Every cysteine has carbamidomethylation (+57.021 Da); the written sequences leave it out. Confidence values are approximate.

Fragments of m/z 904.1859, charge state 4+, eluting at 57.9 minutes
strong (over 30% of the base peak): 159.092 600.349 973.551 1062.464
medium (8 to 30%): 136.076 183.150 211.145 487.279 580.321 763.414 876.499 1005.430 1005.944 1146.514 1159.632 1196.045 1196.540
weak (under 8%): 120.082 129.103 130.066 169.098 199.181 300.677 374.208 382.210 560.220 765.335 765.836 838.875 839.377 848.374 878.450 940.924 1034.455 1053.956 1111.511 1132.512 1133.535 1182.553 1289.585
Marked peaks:
y6	600.349
y6^2	300.677
y7 +Y	763.414
y7^2	382.210
y8 +I	876.499
y9 +P	973.551
y9^2	487.279
y10 +W	1159.632
y10^2	580.321
int PA	169.098
int PI-28	183.150
int PI	211.145
int PIY	374.208
Imm-F	120.082
Imm-Y	136.076
Imm-W	159.092
Rank 1: TSEYHDIM[Oxidation]YPAWTFWEGGPAVWPIYPTGLGR
Confidence: low

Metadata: Sampled organism(s): Homo sapiens. Digestion: trypsin. The experiment used HCD for fragmentation.